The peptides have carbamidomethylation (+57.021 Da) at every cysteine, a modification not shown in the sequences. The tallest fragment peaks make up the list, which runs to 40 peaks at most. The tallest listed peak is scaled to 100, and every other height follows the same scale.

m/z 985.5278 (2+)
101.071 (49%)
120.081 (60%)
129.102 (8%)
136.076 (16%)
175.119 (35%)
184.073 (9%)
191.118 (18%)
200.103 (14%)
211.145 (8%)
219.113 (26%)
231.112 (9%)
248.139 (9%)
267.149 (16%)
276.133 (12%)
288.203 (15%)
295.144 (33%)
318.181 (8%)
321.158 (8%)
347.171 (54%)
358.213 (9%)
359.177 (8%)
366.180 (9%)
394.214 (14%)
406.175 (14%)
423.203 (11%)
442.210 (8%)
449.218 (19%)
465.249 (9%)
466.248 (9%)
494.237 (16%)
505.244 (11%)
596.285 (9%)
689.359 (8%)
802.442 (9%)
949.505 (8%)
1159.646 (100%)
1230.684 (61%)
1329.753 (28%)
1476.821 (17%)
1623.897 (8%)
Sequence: FAQFFVAPLFLANTLDR [confident, 99%]
Modifications: none
Theoretical neutral mass: 1969.0462 Da
Precursor mass error: -2.6 ppm
Intensity explained: 82%
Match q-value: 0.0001
Protein: A-pheromone processing metallopeptidase Ste23 (NCU00481, Q7RWU6)
Precursor neutral mass: 1969.041 Da
Residues the ladder does not order: F1-A2, P8-L9, A12-D16
Fragment assignments: imm(Q) (101.071), imm(F) (120.081), y1 (175.119), a2 (191.118), AQ internal (200.103), PL internal (211.145), b2 (219.113), QF-CO internal (248.139), FF-CO internal (267.149), QF internal (276.133), FF internal (295.144), FVA internal (318.181), b3 (347.171), PLF internal (358.213), FFV internal (394.214), QFF internal (423.203), FFVA internal (465.249), a4 (466.248), b4 (494.237), y6 (689.359), y7 (802.442), y8 (949.505), y10 (1159.646), y11 (1230.684), y12 (1329.753), y13 (1476.821), y14 (1623.897)

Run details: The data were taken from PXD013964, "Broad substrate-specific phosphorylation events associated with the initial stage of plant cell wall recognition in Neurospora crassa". Biological source: Neurospora crassa. Experimental condition: strain: FGSC 2489; genotype: wild type; medium: Vogel's salts, pre-grown on 2% sucrose; treatment: glucomannodextrins; dose: 2 mM; time: 2 minute. Proteins were subjected to digestion with trypsin. The instrument used was Q Exactive.